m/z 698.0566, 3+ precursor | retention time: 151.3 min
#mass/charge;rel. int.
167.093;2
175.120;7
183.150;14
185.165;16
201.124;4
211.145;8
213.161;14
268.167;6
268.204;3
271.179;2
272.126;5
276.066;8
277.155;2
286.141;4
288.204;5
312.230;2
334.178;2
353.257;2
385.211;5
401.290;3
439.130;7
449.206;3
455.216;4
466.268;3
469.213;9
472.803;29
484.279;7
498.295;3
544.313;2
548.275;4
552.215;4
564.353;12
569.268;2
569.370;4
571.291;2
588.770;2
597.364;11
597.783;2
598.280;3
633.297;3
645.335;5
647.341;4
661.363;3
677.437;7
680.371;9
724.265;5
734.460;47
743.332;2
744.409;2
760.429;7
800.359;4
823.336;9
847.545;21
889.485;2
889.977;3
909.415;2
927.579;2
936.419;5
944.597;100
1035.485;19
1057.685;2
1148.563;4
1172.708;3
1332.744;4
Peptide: VIVGDLYC[+57.0215]DIPLGLYIIR (prob. 99%)
Mods: carbamidomethylation on C8
Molecular formula: C98H158N22O26S
Explained intensity: 80%
Bond coverage: 15 of 17
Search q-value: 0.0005
Identified fragments:
y1: 175.12
internal IP-CO: 183.15
a2: 185.17
internal IP: 211.15
b2: 213.16
internal PLG: 268.17
y2-NH3: 271.18
internal VGD: 272.13
internal C[+57.0215]D: 276.07
internal LY: 277.16
internal GDL: 286.14
y2: 288.20
b3: 312.23
internal GLY: 334.18
internal IVGD: 385.21
y3: 401.29
internal YC[+57.0215]D: 439.13
internal GDLY: 449.21
b5-H2O: 466.27
y8²⁺: 472.80
b5: 484.28
internal PLGLY: 544.31
internal DLYC[+57.0215]: 552.22
y4: 564.35
a6: 569.37
b6: 597.36
y5: 677.44
y6: 734.46
b7: 760.43
y7: 847.55
y8-NH3: 927.58
y8: 944.60
b9: 1035.49
y9: 1057.69
b10: 1148.56
y10: 1172.71
y11: 1332.74

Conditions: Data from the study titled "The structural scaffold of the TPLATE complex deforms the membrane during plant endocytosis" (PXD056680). The sample material stems from Arabidopsis thaliana. Protease used: trypsin.